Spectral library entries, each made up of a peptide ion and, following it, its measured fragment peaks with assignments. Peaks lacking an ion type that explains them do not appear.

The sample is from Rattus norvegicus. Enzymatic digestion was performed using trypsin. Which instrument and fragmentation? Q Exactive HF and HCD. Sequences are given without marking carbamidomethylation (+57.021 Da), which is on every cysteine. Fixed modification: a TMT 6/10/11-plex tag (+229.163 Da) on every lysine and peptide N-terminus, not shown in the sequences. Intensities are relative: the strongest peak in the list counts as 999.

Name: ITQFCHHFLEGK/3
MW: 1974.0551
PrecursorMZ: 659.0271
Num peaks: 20
110.072 999 H immonium
120.081 355 F immonium
230.171 464 cleaved tag
285.135 120 HF internal
343.256 117 b1
376.276 441 y1
433.298 348 y2
480.280 160 y6 2+
508.764 133 b6 2+
562.341 295 y3
572.358 94 b3
577.293 260 b7 2+
650.831 172 b8 2+
675.426 557 y4
719.432 119 b4
822.495 529 y5
879.463 287 b5
959.553 103 y6
988.525 97 a6
1016.520 344 b6
ID confidence: 99%